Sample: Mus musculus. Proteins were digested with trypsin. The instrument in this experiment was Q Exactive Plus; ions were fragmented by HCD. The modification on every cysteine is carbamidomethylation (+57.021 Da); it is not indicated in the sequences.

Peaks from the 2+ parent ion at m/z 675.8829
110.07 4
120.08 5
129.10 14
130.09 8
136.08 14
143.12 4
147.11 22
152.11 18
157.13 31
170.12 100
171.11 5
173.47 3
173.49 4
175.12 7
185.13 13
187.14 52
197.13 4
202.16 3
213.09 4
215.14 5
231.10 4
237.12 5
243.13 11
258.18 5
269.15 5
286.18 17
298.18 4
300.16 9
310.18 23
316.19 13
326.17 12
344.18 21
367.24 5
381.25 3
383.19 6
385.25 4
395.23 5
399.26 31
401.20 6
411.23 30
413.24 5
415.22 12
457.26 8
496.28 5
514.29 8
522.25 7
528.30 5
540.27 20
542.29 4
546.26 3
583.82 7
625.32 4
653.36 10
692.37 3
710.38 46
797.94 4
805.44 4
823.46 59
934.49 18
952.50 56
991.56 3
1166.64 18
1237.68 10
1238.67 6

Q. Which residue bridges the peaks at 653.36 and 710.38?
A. Measured gap 57.02 versus residue mass 57.02: a match to glycine (G).

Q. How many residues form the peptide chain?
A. It contains 11 residues.

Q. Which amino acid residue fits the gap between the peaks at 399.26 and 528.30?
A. For a gap of 129.04, the match is glutamate (E), with residue mass 129.04.

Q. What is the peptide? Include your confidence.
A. LAK[hydroxyisobutyryl]ELGLETYK [90%]

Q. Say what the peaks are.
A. [(129.10, "y1-H2O"), (130.09, "y1-NH3"), (136.08, "imm Y"), (143.12, "int LG-CO"), (147.11, "y1"), (157.13, "a2"), (171.11, "int LG"), (185.13, "b2"), (213.09, "int ET-H2O"), (215.14, "int EL-CO"), (231.10, "int ET"), (243.13, "int EL"), (258.18, "int AK[hydroxyisobutyryl]-CO"), (286.18, "int AK[hydroxyisobutyryl]"), (300.16, "int ELG"), (310.18, "y2"), (316.19, "int K[hydroxyisobutyryl]E-CO"), (326.17, "int K[hydroxyisobutyryl]E-H2O"), (344.18, "int K[hydroxyisobutyryl]E"), (381.25, "b3-H2O"), (399.26, "b3"), (401.20, "int GLET"), (411.23, "y3"), (413.24, "int ELGL"), (415.22, "int AK[hydroxyisobutyryl]E"), (457.26, "int K[hydroxyisobutyryl]EL"), (514.29, "int K[hydroxyisobutyryl]ELG"), (522.25, "y4-H2O"), (528.30, "b4"), (540.27, "y4"), (583.82, "y9++"), (653.36, "y5"), (692.37, "y6-H2O"), (710.38, "y6"), (805.44, "y7-H2O"), (823.46, "y7"), (934.49, "y8-H2O"), (952.50, "y8"), (1166.64, "y9"), (1237.68, "y10")]